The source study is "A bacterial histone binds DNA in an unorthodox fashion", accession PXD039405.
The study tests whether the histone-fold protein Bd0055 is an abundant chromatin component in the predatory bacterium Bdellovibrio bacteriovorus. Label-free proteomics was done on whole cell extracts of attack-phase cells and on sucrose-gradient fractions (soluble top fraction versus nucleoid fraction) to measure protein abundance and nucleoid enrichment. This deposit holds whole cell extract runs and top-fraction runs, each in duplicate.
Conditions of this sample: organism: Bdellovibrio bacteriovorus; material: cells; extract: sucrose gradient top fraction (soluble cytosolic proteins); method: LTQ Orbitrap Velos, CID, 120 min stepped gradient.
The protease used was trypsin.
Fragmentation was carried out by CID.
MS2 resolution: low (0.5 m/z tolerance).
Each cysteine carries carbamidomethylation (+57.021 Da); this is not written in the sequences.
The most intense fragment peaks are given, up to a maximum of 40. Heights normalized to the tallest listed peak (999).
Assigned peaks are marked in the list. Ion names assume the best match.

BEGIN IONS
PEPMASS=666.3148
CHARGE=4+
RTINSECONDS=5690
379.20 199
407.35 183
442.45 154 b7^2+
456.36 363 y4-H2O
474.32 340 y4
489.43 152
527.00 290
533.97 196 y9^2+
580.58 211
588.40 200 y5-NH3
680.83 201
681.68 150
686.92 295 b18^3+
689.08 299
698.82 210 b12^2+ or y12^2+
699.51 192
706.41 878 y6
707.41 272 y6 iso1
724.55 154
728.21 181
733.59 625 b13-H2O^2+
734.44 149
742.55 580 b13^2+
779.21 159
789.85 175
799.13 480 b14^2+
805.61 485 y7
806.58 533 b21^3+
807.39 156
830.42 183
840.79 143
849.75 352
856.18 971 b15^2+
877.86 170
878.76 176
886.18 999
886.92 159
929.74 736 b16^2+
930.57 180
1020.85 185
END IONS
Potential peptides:
1. RDPETHFVGNNESINFVTMNNAR: 99%
Modified residues: none
Elemental formula: C112H172N36O38S
Matched intensity: 58%
Backbone bonds with an ion: 9 of 22
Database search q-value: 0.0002
Source protein: Type II secretion system protein J (B9G79_10925, A0A1Z3N997)
Location: 123-145
Protein's organism: Bdellovibrio bacteriovorus
Neutral mass: 2661.230 Da